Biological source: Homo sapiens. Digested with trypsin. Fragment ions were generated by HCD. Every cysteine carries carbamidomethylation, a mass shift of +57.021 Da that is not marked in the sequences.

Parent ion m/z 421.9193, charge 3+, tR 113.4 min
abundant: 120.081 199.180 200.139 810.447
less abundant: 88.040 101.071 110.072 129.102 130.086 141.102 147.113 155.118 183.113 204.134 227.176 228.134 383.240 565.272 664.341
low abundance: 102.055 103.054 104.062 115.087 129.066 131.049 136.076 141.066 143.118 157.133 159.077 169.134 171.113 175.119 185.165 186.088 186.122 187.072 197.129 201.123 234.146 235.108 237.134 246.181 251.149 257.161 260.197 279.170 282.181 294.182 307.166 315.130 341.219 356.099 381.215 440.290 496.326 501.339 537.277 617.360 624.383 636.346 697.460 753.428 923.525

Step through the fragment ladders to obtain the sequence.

Neutral precursor mass: 1262.736 Da, from m/z 421.9193 at charge 3+.

y ladder (C-terminus first), start = water + proton (19.018):
y1 147.113: +128.095 = K
y2 246.181: +99.068 = V
y3 383.240: +137.059 = H
y4 496.326: +113.086 = L/I
y5 624.383: +128.057 = Q
y6 753.428: +129.045 = E
y7 810.447: +57.019 = G
y8 923.525: +113.078 = L/I
Intact peptide (MH+) less the final y ion: 340.22 = a gap of unknown composition

b series, read from the N-terminus, starting from a proton (1.007):
b2 228.134: +227.127 = a gap that could be A + R, or L/I + N, or Q + V
b3 341.219: +113.085 = L/I

Together the steps give (227.127 Da)LLGEQLHVK, with each open stretch written as its mass. L is written for L/I.

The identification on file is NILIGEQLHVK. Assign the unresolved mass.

Gap 227.127 -> NI (227.127)
The whole peptide comes to 1262.735 Da, against 1262.736 measured.

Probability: 99%
What each peak is: 147.113 is y1, 246.181 is y2, 383.240 is y3, 496.326 is y4, 624.383 is y5, 753.428 is y6, 810.447 is y7, 923.525 is y8, 228.134 is b2, 341.219 is b3, 129.102 is y1-H2O, 130.086 is y1-NH3, 200.139 is a2, 315.130 is int(GEQ), 101.071 is imm Q, 102.055 is imm E, 110.072 is imm H